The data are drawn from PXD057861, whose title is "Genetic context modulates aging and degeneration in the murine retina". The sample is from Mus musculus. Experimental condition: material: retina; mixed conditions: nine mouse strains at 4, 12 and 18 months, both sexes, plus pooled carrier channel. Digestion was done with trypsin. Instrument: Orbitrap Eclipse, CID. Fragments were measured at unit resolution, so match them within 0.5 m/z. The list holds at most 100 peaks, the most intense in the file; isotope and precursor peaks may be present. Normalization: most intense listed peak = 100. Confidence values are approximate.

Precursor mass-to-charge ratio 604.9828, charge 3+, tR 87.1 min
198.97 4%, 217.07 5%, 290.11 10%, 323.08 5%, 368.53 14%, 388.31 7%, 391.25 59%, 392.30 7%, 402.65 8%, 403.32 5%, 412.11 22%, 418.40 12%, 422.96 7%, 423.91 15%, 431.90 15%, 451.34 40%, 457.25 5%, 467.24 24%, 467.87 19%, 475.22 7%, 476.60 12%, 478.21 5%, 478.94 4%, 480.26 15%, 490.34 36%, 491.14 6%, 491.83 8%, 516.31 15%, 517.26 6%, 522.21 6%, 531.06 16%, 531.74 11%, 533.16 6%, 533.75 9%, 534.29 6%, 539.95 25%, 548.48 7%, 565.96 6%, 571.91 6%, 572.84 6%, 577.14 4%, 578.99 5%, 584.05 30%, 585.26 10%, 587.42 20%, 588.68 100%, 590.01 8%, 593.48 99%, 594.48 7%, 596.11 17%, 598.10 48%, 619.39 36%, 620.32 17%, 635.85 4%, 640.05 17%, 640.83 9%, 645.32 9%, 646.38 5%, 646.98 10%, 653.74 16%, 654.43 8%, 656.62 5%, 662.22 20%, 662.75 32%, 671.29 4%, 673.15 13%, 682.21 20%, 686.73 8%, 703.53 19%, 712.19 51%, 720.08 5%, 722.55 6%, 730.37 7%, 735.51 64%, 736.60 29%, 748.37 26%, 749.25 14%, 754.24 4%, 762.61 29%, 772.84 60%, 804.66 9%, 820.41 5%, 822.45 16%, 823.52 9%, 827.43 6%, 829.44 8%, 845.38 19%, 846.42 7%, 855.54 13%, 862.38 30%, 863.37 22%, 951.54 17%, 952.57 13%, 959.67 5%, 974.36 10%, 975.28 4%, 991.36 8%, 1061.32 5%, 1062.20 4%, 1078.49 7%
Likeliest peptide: [+304.2071]-IGIFSENEEVTDR
Confidence in the match: very high, 99%
Elemental formula: C72[13C]7H126N18[15N]2O28
Theoretical neutral mass: 1811.9226 Da
Precursor mass error: +2.2 ppm
Matched intensity: 40%
Protein match: Sarcoplasmic/endoplasmic reticulum calcium ATPase 1 (Atp2a1, Q8R429)
Organism: Mus musculus
Observed mass: 1811.927 Da
Fragment assignments: 290.11 (y2), 391.25 (y3), 490.34 (y4), 619.39 (y5), 748.37 (y6), 862.38 (y7), 431.90 (y7++), 1078.49 (y9), 539.95 (y9++), 418.40 (b1), 735.51 (b4), 822.45 (b5), 951.54 (b6), 476.60 (b6++), 598.10 (b8++), 662.75 (b9++), 712.19 (b10++), 762.61 (b11++), 730.37 (y6-H2O), 845.38 (y7-NH3), 392.30 (y3 13C), 491.14 (y4 13C), 620.32 (y5 13C), 736.60 (b4 13C), 749.25 (y6 13C), 823.52 (b5 13C), 846.42 (y7-NH3 13C), 952.57 (b6 13C)